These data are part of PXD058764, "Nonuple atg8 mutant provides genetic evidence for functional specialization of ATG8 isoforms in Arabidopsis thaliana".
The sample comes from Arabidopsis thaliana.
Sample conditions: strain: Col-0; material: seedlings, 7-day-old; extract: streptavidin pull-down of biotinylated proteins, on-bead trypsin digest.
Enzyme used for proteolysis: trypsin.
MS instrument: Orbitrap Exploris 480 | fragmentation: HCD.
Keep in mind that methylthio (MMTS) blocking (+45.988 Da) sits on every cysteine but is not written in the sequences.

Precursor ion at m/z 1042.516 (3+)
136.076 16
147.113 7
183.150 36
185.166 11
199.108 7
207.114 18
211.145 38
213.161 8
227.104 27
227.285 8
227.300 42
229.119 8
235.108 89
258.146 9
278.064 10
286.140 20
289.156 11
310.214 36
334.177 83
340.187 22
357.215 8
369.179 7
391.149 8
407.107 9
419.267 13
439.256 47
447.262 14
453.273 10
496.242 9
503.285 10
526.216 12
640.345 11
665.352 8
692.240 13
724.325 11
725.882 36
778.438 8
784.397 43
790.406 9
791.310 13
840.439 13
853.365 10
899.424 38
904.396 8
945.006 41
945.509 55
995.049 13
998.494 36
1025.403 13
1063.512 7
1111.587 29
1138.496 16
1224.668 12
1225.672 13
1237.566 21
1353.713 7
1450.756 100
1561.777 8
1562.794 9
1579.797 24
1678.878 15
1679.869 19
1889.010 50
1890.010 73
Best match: YAVICQENGLVPIVEPEILVDGSHDIEK
Confidence in the match: very likely
Elemental formula: C138H221N33O45S2
Bonds covered: 10 of 27
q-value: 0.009
Neutral mass: 3124.526 Da
Stretches of unproven order: Y1-A2, C5-Q6, N8-L10, P12-I13, V14-E17, I18-E27
Interpreted peaks:
136.076 16 imm. Y
147.113 7 y1
183.150 36 ?
185.166 11 ?
199.108 7 ?
207.114 18 a2
211.145 38 ?
213.161 8 ?
227.104 27 ?
227.285 8 ?
227.300 42 ?
229.119 8 ?
235.108 89 b2
258.146 9 y2-H2O
278.064 10 ?
286.140 20 ?
289.156 11 ?
310.214 36 internal LVP
334.177 83 b3
340.187 22 ?
357.215 8 ?
369.179 7 ?
391.149 8 internal ICQ
407.107 9 ?
419.267 13 a4
439.256 47 ?
447.262 14 b4
453.273 10 internal PEIL
496.242 9 ?
503.285 10 ?
526.216 12 ?
640.345 11 ?
665.352 8 ?
692.240 13 ?
724.325 11 b6
725.882 36 ?
778.438 8 ?
784.397 43 ?
790.406 9 ?
791.310 13 ?
840.439 13 y15^2
853.365 10 b7
899.424 38 ?
904.396 8 ?
945.006 41 ?
945.509 55 y17^2
995.049 13 y18^2
998.494 36 ?
1025.403 13 ?
1063.512 7 ?
1111.587 29 ?
1138.496 16 ?
1224.668 12 ?
1225.672 13 y11
1237.566 21 ?
1353.713 7 ?
1450.756 100 ?
1561.777 8 ?
1562.794 9 y14-H2O
1579.797 24 ?
1678.878 15 ?
1679.869 19 y15
1889.010 50 ?
1890.010 73 y17